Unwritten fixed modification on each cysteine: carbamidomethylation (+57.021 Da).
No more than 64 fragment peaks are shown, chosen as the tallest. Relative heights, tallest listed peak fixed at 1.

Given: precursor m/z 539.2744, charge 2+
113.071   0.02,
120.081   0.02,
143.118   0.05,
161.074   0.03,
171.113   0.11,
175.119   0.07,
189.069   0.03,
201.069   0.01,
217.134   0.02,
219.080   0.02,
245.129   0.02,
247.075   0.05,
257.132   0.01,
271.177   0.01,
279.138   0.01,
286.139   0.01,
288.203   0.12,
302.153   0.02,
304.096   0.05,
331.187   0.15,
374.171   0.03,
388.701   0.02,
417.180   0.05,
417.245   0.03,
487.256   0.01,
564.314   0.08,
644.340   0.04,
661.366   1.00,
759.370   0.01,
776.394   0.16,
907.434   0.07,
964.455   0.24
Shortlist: {"LGMDPFELR": "99%"}
Elemental formula: C48H76N12O14S | Share of listed intensity explained: 97% | Bond coverage: 8 of 8 | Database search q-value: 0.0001 | Residues the ladder does not order: none
Fragment ions:
m/z 661.366: y5
m/z 964.455: y8
m/z 776.394: y6
m/z 331.187: y5(2+)
m/z 288.203: y2
m/z 171.113: b2
m/z 564.314: y4
m/z 907.434: y7
m/z 175.119: y1
m/z 247.075: internal MD
m/z 417.180: b4
m/z 143.118: a2
m/z 304.096: internal GMD
m/z 644.340: y5-NH3
m/z 374.171: internal PFE
m/z 417.245: y3
m/z 161.074: internal GM-CO
m/z 189.069: internal GM
m/z 120.081: Imm-F
m/z 217.134: internal PF-CO
m/z 245.129: internal PF
m/z 302.153: b3
m/z 388.701: y6(2+)
m/z 219.080: internal MD-CO
m/z 759.370: y6-NH3
m/z 487.256: internal PFEL
m/z 271.177: y2-NH3

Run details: The enzyme used for digestion was trypsin. How were the spectra acquired? On Orbitrap Exploris 480, using HCD.